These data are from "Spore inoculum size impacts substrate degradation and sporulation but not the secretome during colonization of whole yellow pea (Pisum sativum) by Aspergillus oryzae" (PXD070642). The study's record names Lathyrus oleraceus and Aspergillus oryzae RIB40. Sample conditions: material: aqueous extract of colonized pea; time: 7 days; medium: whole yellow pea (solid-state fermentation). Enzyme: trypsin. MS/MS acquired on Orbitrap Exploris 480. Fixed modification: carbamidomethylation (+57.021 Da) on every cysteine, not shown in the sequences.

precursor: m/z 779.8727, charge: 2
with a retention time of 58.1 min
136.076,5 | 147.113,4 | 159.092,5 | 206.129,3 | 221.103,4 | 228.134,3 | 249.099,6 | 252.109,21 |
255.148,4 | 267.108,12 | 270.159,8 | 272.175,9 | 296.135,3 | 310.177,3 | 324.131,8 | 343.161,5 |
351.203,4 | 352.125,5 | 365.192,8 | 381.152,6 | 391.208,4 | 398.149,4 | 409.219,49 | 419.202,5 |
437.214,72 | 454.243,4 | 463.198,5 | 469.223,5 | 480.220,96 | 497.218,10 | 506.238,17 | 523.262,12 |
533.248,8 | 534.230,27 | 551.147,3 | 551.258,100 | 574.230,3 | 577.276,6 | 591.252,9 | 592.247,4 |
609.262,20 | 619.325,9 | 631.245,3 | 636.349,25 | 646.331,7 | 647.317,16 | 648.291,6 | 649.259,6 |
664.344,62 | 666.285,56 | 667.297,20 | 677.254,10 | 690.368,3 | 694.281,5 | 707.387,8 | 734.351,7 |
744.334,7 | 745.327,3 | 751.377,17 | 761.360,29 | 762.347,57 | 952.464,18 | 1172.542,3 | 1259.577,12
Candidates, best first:
  WLSGYPTDSELYK: 0.45
Observed mass: 1557.731 Da
Assignments: 136.08 = immonium Y, 147.11 = y1, 159.09 = immonium W, 272.18 = a2, 310.18 = y2, 419.20 = y7-H2O++, 952.46 = y8, 1172.54 = y10, 1259.58 = y11